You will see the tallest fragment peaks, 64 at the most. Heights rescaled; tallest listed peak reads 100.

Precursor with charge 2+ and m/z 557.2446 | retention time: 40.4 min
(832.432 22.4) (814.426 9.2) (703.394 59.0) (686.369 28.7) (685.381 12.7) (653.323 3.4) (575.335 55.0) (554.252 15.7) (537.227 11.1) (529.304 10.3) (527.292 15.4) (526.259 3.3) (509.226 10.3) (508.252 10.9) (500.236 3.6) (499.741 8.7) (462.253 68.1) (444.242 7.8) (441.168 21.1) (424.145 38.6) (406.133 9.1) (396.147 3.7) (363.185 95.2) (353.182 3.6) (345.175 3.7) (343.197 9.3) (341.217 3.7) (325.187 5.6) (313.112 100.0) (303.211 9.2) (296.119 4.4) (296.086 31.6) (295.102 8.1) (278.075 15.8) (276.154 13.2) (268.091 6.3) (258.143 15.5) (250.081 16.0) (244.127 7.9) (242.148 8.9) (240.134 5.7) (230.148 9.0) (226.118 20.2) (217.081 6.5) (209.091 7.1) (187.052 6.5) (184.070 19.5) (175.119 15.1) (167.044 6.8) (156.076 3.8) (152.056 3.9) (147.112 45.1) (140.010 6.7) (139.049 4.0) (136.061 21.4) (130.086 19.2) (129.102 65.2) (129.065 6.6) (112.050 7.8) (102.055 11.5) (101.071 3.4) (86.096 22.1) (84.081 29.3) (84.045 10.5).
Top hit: S(+79.97)NEQIVSEK
Estimated probability: 99%
Other possibilities: nothing close
Formula: C42H73N12O21P; Protein's organism: Rattus norvegicus; Order not fixed by the main ion series: S1-N2
Assigned peaks: 84.045 [immonium E-H2O]; 84.081 [immonium K-NH3]; 86.096 [immonium L/I]; 101.071 [immonium Q]; 102.055 [immonium E]; 129.102 [y(1)-H2O+]; 130.086 [y(1)-NH3+]; 140.010 [a(1)+]; 147.112 [y(1)+]; 184.070 [b(2)-H3PO4+]; 217.081 [int SE]; 242.148 [int QI]; 258.143 [y(2)-H2O+]; 276.154 [y(2)+]; 313.112 [b(3)-H3PO4+]; 341.217 [int QIV]; 343.197 [y(6)-H2O++]; 345.175 [y(3)-H2O+]; 363.185 [y(3)+]; 441.168 [b(4)-H3PO4+]; 444.242 [y(4)-H2O+]; 462.253 [y(4)+]; 508.252 [p-H3PO4++]; 554.252 [b(5)-H3PO4+]; 575.335 [y(5)+]; 653.323 [b(6)-H3PO4+]; 685.381 [y(6)-H2O+]; 686.369 [y(6)-NH3+]; 703.394 [y(6)+]; 814.426 [y(7)-H2O+]; 832.432 [y(7)+]

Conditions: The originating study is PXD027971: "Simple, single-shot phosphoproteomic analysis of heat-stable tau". The study covers Macaca mulatta and Rattus norvegicus. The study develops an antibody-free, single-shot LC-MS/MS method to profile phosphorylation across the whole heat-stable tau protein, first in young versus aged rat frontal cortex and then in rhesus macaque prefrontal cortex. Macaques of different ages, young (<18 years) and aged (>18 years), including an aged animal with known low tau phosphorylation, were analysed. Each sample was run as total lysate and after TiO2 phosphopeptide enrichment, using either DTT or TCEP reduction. The proteins were cleaved with trypsin. Measured on Q Exactive.